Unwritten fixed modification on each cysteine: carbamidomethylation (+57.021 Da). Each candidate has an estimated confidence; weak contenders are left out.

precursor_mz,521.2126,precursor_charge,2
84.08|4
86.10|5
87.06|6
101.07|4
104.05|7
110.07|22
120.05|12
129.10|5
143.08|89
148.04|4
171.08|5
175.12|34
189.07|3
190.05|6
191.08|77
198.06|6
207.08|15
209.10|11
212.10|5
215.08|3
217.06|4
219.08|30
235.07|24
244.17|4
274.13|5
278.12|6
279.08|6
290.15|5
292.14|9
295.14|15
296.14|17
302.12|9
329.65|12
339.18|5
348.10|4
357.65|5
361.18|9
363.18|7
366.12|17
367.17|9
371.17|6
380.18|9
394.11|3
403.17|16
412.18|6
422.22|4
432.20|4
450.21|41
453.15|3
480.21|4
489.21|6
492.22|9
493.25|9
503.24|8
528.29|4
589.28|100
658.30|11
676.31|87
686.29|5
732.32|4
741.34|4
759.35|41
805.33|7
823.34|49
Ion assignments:
104.05	immonium M
175.12	y(1)+
191.08	a(2)+
207.08	internal M(ox)S-CO
217.06	internal M(ox)S-H2O
219.08	b(2)+
235.07	internal M(ox)S
279.08	internal MM(ox)
290.15	y(2)+
295.14	y(5)++
302.12	b(3)-CH4SO+
329.65	y(6)-H2O++
348.10	b(3)-H2O+
361.18	y(3)+
366.12	b(3)+
380.18	y(7)-CH4SO++
403.17	y(7)-H2O++
412.18	y(7)++
453.15	b(4)+
489.21	precursor-CH4SO++
492.22	y(4)+
589.28	y(5)+
658.30	y(6)-H2O+
676.31	y(6)+
759.35	y(7)-CH4SO+
805.33	y(7)-H2O+
823.34	y(7)+
Candidate sequences:
  SMM(ox)SPMADR, probability 0.99
Modified residues: oxidation on M3
Formula: C39H68N12O15S3
Calculated mass: 1040.4089 Da
Matched intensity: 63%
Bond coverage: 7 of 8
Protein's organism: Homo sapiens
Observed mass: 1040.411 Da
Residues the ladder does not order: S1-M2

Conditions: The sample originates from Homo sapiens. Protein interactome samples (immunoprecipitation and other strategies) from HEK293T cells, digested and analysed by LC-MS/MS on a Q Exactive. Sample conditions: strain: HEK293T; material: cells; treatment: MAGED2 wild type bait; genotype: MAGED2 wild type. Protein cleavage by trypsin. Tandem mass spectra were obtained by HCD.